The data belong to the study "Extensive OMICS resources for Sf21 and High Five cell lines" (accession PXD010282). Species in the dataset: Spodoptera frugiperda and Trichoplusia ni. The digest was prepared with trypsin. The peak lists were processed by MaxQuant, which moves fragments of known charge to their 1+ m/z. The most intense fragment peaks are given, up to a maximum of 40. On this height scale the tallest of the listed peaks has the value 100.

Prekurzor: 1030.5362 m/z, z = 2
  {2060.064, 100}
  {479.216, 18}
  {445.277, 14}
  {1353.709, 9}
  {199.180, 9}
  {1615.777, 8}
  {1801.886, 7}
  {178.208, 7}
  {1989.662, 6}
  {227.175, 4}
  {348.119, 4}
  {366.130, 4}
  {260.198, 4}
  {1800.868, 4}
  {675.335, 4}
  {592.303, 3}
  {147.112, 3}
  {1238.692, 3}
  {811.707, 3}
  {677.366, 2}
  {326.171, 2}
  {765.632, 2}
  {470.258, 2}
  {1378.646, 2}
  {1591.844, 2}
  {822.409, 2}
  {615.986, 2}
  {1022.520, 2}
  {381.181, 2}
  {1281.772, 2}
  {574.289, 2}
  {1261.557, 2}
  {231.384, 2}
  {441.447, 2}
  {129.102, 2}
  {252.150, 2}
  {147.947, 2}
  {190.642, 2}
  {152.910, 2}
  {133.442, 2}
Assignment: LIQDVLGRLDDDFDGQLK (fairly high)
Mods: none; Elemental formula: C90H146N24O31; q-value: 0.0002
Explained peaks:
- 129.102: y1-H2O
- 147.112: y1
- 199.180: a2
- 227.175: b2
- 260.198: y2
- 445.277: y4
- 470.258: b4
- 677.366: b12²⁺
- 822.409: y7
- 1238.692: b11
- 1353.709: b12
- 1378.646: y12
- 1615.777: b14
- 1800.868: b16
- 1801.886: b16+i
- 2060.064: p